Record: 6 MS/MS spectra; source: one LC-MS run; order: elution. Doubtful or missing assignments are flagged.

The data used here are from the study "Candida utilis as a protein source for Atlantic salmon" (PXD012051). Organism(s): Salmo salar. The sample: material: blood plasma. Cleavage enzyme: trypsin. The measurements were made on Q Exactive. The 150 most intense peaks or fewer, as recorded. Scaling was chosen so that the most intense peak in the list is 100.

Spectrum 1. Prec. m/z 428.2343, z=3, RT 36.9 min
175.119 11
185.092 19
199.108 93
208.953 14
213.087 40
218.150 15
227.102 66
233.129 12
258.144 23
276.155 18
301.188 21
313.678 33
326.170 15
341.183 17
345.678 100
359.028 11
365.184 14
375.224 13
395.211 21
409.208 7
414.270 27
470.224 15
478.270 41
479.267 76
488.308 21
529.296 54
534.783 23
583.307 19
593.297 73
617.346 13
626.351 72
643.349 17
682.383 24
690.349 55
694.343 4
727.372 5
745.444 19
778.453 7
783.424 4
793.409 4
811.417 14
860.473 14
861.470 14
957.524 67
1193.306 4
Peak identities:
276.155	y2 +EK
375.224	y3 +V
488.308	y4 +L
617.346	y5 +E
745.444	y6 +K
860.473	y7 +D
957.524	y8 +P
479.267	y8(2+)
395.211	y10(3+) +PE
326.170	b3 +VPE
258.144	y2-H2O
534.783	y9-H2O(2+)
583.307	y10-H2O(2+)
341.183	internal PDK
470.224	internal EPDK
861.470	y7 13C
What it could be:
- VPEPDKELVEK, probability 0.99

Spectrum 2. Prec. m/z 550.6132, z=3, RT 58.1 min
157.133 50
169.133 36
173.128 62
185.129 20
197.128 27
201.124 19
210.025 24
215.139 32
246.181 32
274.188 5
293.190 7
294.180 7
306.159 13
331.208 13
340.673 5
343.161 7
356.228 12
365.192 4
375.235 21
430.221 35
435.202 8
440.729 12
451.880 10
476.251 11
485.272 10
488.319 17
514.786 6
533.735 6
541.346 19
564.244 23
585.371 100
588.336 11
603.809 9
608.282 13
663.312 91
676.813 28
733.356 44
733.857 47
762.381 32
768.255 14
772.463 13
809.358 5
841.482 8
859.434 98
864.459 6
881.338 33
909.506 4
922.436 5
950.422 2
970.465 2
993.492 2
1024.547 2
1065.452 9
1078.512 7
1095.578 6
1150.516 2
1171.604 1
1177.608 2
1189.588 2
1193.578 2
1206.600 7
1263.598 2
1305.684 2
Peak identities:
274.188	y2 +VR
375.235	y3 +T
488.319	y4 +I
585.371	y5 +P
293.190	y5(2+)
608.282	y10(2+)
676.813	y11(2+) +H
733.356	y12(2+) +L
185.129	b2 +AI
1065.452	b9
157.133	a2
365.192	internal LHN
733.857	y12(2+) 13C
What it could be:
- AILHNYSEDPITVR and a sodium ion in place of a proton (+21.982 Da), position not fixed by the fragments, probability 0.90

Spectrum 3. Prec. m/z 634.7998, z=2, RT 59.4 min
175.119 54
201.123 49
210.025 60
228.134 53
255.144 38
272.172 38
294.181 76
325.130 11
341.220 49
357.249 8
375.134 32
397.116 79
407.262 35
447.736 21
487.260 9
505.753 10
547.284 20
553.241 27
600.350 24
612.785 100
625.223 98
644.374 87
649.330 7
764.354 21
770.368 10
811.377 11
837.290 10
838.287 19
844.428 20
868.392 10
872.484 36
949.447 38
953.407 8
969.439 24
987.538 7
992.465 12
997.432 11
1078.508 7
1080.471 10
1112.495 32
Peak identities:
175.119	y1 +R
272.172	y2 +P
644.374	y6
872.484	y8 +ID
397.116	b3 +MQD[Cation:Na]
625.223	b5 +ID
997.432	b9
255.144	y2-NH3
992.465	y9-NH3
969.439	a9
What it could be:
- MQDIDLSATPR + a sodium ion in place of a proton (+21.982 Da) (site open), probability 0.40

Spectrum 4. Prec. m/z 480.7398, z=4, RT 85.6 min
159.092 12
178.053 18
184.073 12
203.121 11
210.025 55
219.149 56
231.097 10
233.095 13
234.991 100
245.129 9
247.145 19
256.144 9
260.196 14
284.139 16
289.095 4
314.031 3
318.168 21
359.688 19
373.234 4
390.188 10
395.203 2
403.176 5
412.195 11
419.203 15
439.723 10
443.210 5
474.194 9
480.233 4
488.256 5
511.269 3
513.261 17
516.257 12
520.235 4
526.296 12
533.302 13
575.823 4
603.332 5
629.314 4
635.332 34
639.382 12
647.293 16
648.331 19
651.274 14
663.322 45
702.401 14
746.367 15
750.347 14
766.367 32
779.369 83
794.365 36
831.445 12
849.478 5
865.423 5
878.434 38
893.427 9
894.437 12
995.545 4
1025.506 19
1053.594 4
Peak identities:
533.302	y4
648.331	y5 +D
779.369	y6 +M
390.188	y6(2+)
878.434	y7 +V
439.723	y7(2+)
1025.506	y8 +F
513.261	y8(2+)
419.203	b3 +FDR
516.257	b4 +P
663.322	b5 +F
794.365	b6 +M
893.427	b7 +V
635.332	a5
766.367	a6
403.176	internal MDR
894.437	b7 13C
What it could be:
- FDRPFMVFVMDRETK picked at isotope +2, probability 0.99

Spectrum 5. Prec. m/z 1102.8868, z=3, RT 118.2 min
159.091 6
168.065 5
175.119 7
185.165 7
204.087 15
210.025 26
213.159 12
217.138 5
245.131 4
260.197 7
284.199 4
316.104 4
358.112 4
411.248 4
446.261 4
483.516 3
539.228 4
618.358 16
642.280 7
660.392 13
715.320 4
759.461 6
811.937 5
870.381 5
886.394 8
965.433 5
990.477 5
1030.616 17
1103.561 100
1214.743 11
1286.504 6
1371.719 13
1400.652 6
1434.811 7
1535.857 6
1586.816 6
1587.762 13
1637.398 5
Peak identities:
260.197	y2 +LK
446.261	y4 +GE
660.392	y6 +TL
759.461	y7 +V
1030.616	y10 +SAL
1214.743	y12 +AL
1434.811	y14 +GY
1535.857	y15 +T
642.280	b7
1286.504	b13
284.199	internal ALV
159.091	imm W
What it could be:
- TSTGGTHWGGNDDKGVEATGYALSALVTLGELK picked at isotope +1, probability 0.90

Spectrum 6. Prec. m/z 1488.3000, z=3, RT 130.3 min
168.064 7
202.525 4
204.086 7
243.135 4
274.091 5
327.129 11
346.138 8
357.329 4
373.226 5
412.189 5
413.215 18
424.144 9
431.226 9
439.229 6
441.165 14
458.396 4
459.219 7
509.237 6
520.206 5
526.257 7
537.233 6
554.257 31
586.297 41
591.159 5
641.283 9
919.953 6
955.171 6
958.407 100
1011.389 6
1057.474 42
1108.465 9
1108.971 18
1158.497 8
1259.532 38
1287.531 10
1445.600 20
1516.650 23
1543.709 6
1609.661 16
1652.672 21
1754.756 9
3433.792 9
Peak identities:
439.229	y3 +TYR
586.297	y4 +F
958.407	y7 +PC[Carbamidomethyl]D
1057.474	y8 +V
1259.532	y10 +SD
1445.600	y11 +W
1516.650	y12 +A
1754.756	y14 +TH
1108.465	y18(2+)
1652.672	y29(2+)
346.138	b3-NH3
459.219	b4-NH3
243.135	internal LE
327.129	internal PDN
412.189	internal FTY
554.257	internal PDNNI
641.283	internal PDNNIS
1108.971	y18(2+) 13C
What it could be:
- QFSLEPDNNISGGVEGEDC[Carbamidomethyl]VVMESNTHAWSDVPC[Carbamidomethyl]DFTYR picked at isotope +1, probability 0.20
- QFSLEPDN[Deamidated]NISGGVEGEDC[Carbamidomethyl]VVMESNTHAWSDVPC[Carbamidomethyl]DFTYR, probability 0.20
- QFSLEPDNN[Deamidated]ISGGVEGEDC[Carbamidomethyl]VVMESNTHAWSDVPC[Carbamidomethyl]DFTYR, probability 0.15
- QFSLEPDNNISGGVEGEDC[Carbamidomethyl]VVMESN[Deamidated]THAWSDVPC[Carbamidomethyl]DFTYR, probability 0.15